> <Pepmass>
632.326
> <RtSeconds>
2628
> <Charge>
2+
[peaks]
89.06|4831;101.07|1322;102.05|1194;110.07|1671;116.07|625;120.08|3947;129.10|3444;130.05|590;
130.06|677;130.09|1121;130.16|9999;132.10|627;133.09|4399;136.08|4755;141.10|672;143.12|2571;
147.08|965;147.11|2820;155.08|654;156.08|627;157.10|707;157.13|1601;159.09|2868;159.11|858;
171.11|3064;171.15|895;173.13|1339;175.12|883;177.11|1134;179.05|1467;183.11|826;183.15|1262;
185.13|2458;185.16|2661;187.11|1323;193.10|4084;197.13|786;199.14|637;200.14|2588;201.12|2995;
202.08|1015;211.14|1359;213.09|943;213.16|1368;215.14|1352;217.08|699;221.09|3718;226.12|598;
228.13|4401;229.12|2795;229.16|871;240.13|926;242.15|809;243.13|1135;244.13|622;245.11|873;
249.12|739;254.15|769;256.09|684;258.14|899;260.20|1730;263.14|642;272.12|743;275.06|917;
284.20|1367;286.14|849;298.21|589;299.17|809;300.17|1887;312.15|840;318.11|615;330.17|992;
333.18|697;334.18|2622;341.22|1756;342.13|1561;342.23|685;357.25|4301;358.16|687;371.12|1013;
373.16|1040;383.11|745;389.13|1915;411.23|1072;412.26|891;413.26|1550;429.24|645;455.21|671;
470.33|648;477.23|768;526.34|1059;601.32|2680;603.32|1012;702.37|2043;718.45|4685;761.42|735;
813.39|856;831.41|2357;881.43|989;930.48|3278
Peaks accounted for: 102.05 -> imm. E; 129.10 -> y1-H2O; 130.09 -> y1-NH3; 136.08 -> imm. Y; 147.11 -> y1; 193.10 -> a2; 221.09 -> b2; 260.20 -> y2; 334.18 -> b3; 601.32 -> y5; 702.37 -> y6; 813.39 -> y7-H2O; 831.41 -> y7; 930.48 -> y8
Putative peptide: GYIVETPDELK
ID confidence: very strong, 99%
Other contenders: none
PTMs: none; Chemical formula: C57H90N12O20; Bonds covered: 7 of 10; Neutral mass: 1262.637 Da

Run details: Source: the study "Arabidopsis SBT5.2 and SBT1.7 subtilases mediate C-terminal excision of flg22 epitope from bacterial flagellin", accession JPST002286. Sample conditions: organism: Arabidopsis thaliana; strain: Columbia; material: leaf apoplastic fluid; genotype: wild type; extract: Lys-C/trypsin digest. The proteins were cleaved with trypsin. Instrument: Q Exactive, HCD.